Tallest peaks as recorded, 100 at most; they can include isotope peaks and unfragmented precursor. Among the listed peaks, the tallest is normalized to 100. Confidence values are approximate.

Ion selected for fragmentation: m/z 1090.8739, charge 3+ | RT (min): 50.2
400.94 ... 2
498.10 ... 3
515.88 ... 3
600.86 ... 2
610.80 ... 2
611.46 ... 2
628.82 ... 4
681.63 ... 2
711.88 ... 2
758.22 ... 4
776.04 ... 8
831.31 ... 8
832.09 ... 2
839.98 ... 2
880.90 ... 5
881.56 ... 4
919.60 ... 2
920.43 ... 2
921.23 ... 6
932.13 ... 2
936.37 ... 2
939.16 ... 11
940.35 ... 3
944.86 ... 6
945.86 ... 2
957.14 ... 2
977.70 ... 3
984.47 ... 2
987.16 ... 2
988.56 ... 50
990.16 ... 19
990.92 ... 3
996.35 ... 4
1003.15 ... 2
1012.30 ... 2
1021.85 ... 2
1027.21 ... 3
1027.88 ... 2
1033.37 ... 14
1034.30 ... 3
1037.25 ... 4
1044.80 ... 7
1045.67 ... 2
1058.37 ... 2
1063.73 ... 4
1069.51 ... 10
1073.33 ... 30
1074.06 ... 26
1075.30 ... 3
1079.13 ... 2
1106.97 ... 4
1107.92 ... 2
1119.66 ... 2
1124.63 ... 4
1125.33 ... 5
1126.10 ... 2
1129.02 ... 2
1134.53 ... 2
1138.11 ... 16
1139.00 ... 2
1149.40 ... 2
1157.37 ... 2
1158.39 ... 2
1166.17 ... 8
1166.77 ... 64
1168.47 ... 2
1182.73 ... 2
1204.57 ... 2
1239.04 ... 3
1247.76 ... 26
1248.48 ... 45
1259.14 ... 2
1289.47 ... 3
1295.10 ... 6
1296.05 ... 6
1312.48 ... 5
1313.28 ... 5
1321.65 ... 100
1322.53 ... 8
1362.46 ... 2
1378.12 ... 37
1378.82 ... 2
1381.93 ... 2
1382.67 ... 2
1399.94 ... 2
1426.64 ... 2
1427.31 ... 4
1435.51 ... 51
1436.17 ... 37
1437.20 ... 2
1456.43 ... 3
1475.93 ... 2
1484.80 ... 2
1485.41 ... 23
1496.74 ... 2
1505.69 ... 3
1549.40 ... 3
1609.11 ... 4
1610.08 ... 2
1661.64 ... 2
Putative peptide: TAEVDIM[+15.9949]YGEGISQVGEIIDMASEKDIVNK [0.99]
Mods: oxidation on M7 | Elemental formula: C139H228N34O52S2 | Calculated mass: 3269.5683 Da | Precursor mass error: +9.6 ppm | Share of listed intensity explained: 61% | Cleavages seen: 15 of 29 | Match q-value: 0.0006 | Taxon: Trichococcus patagoniensis | Precursor neutral mass: 3269.600 Da | Residues the ladder does not order: T1-A2, G16-V28, N29-K30
Identified fragments:
  831.31 y15++
  880.90 y16++
  944.86 y17++
  988.56 y18++
  1044.80 y19++
  1073.33 y20++
  1138.11 y21++
  1166.77 y22++
  1248.48 y23++
  1321.65 y24++
  1378.12 y25++
  1435.51 y26++
  1485.41 y27++
  1033.37 y28+++
  515.88 b5+
  776.04 b7+
  939.16 b8+
  996.35 b9+
  1505.69 b28++
  921.23 b8-H2O+
  940.35 b8+ isotope

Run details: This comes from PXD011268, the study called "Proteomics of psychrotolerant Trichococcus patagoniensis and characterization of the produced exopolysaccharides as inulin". Organism: Trichococcus patagoniensis. The study examines cold adaptation in the psychrotolerant bacterium Trichococcus patagoniensis, which grows best at 30 °C but can grow below 0 °C and produces exopolysaccharide in the cold. Proteomes of cells grown at 0 °C and 30 °C were compared in quadruplicate cultures. Each sample was split into 4 gel slices, and the exopolysaccharide was characterised. Experimental condition: strain: DSM 18806T; material: cells; treatment: growth at 0 °C; extract: French press lysate, in-gel tryptic digest; fraction: gel slice c. The peptides result from digestion with trypsin. Acquisition details: instrument LTQ Orbitrap, fragmentation CID. Fragments were measured at unit resolution, so match them within 0.5 m/z.